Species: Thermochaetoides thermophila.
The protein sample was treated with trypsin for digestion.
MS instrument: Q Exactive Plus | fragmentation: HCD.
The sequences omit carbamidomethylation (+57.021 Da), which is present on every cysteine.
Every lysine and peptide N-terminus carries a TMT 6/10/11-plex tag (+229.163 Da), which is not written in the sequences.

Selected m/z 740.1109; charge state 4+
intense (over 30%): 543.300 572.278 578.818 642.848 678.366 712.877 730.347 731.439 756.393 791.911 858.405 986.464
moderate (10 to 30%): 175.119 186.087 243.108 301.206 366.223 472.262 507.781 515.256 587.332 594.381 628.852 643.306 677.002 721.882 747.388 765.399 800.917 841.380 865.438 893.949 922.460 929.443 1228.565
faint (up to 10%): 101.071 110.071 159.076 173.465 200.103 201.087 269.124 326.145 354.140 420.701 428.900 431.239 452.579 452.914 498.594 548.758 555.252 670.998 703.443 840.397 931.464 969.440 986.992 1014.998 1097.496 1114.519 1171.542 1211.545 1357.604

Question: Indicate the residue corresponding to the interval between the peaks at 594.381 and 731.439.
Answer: Subtraction gives 137.058, which matches the residue mass of histidine (H) (137.059).

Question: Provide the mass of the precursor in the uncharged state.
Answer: 2956.414 Da, calculated as (m/z − 1.00728) × 4.

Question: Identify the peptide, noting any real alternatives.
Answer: APPVHPDAAAQASSAEGGQGAQSAGPNER
Posterior probability: 0.99

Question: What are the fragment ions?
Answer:
642.848 b11++
572.278 y5
730.347 y7
986.464 y10
678.366 b12++
578.818 b10++
858.405 y8
731.439 b5
543.300 b9++
756.393 b14-H2O++
712.877 b13-H2O++
791.911 b15-H2O++
721.882 b13++
865.438 b16++
594.381 b4
929.443 y9
515.256 y4
1228.565 y13
301.206 b1
507.781 b8++
841.380 y8-NH3
765.399 b14++
366.223 b5++
175.119 y1
800.917 b15++
922.460 b18++
243.108 internal GGQ
472.262 b7++
186.087 internal GQ
893.949 b17++
1114.519 y11
1171.542 y12
703.443 a5
110.071 H immonium
969.440 y10-NH3
555.252 y5-NH3
269.124 internal GPN
840.397 y8-H2O
1357.604 y14
1014.998 b20++
201.087 internal AE
101.071 Q immonium
548.758 y11-H2O++
200.103 internal AQ
1211.545 y13-NH3
1097.496 y11-NH3
431.239 internal PPVH
159.076 internal AS
420.701 y8-H2O++

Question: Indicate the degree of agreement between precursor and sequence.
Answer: Using the theoretical m/z of 740.1129, one obtains an error of -2.7 ppm.

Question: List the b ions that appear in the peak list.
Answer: b1, b4, b5, b7, b8, b9, b10, b11, b12, b13, b14, b15, b16, b17, b18 and b20.